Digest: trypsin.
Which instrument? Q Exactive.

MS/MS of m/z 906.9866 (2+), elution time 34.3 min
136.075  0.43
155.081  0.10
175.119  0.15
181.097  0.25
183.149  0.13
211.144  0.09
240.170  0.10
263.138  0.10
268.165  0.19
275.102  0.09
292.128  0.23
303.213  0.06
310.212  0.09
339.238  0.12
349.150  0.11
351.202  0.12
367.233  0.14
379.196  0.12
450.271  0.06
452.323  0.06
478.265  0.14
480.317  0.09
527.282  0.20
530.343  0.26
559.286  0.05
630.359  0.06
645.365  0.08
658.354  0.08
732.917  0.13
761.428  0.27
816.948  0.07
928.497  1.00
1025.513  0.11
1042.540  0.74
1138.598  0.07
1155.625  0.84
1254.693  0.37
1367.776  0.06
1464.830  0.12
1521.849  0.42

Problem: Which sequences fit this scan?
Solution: YQGPIVLNPWDQVKR
P(correct): 90%

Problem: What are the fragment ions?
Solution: 136.08 (imm(Y)); 155.08 (GP internal); 175.12 (y1); 183.15 (PI-CO internal); 211.14 (PI internal); 268.17 (GPI internal); 275.10 (b2-NH3); 292.13 (b2); 303.21 (y2); 310.21 (PIV internal); 349.15 (b3); 367.23 (GPIV internal); 530.34 (y4); 559.29 (b5); 630.36 (a6); 645.37 (y5); 658.35 (b6); 732.92 (y12^2+); 761.43 (y13^2+); 816.95 (y14-NH3^2+); 928.50 (y7); 1025.51 (y8-NH3); 1042.54 (y8); 1138.60 (y9-NH3); 1155.63 (y9); 1254.69 (y10); 1367.78 (y11); 1464.83 (y12); 1521.85 (y13)

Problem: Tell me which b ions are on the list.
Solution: b2, b3, b5 and b6.

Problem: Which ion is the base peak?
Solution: The peak at m/z 928.497 is assigned to y7, which represents the last 7 residues (PWDQVKR), charge 1+.

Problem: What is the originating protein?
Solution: Alpha-S2-casein (CSN1S2, P02663, Bos taurus), residues 115 to 129; number of other genes with the same peptide: 2.